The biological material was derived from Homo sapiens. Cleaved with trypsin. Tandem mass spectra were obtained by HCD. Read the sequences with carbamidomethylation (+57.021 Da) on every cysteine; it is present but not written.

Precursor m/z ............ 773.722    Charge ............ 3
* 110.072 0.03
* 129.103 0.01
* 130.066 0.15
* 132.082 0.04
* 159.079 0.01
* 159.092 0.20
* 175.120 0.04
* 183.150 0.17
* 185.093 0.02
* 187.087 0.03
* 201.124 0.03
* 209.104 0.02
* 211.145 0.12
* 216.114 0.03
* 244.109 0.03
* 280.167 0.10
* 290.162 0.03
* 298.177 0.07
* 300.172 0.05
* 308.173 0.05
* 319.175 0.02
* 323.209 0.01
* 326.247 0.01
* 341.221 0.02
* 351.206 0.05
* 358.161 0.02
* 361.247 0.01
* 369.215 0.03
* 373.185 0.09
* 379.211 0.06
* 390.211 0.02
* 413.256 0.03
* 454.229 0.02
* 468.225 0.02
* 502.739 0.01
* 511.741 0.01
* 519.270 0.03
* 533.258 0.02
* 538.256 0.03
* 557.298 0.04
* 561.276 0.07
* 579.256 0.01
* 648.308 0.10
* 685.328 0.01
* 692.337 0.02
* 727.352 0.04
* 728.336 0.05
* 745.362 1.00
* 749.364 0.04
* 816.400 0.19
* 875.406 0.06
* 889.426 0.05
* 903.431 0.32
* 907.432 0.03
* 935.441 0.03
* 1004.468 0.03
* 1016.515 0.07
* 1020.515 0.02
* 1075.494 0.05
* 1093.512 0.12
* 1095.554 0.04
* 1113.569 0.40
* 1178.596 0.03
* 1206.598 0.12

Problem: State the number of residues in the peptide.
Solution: Peptide length = 24 residues.

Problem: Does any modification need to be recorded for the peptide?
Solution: No.

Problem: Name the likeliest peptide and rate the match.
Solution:
  GIHAPSEGWSALPLSAPSGNASGR | 99%

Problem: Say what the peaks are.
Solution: {"imm H": 110.07, "int SA": 159.08, "imm W": 159.09, "y1+": 175.12, "int LP-CO": 183.15, "int PS": 185.09, "int LS": 201.12, "int HA": 209.10, "int LP": 211.15, "int GW-CO": 216.11, "int GW": 244.11, "int PLS-H2O": 280.17, "b3-H2O+": 290.16, "int PLS": 298.18, "b3+": 308.17, "y3+": 319.18, "int SALP": 369.22, "y8++": 373.19, "b4+": 379.21, "y4+": 390.21, "b9++": 468.23, "b10-H2O++": 502.74, "b10++": 511.74, "b11-H2O++": 538.26, "y6+": 561.28, "y7+": 648.31, "b7+": 692.34, "y8-H2O+": 727.35, "y8-NH3+": 728.34, "y8+": 745.36, "b8+": 749.36, "y9+": 816.40, "y10+": 903.43, "b9+": 935.44, "b10-H2O+": 1004.47, "y11+": 1016.52, "b11-H2O+": 1075.49, "b11+": 1093.51, "y12-H2O+": 1095.55, "y12+": 1113.57, "a12+": 1178.60, "b12+": 1206.60}

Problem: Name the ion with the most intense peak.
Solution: m/z 745.362 is labelled y8+, which refers to the last 8 residues (PSGNASGR), charge 1+.

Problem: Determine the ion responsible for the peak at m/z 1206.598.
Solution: The peak at m/z 1206.598 belongs to b12+, i.e. the first 12 residues (GIHAPSEGWSAL), charge 1+.

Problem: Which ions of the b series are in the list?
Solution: b3, b4, b7, b8, b9, b10, b11 and b12.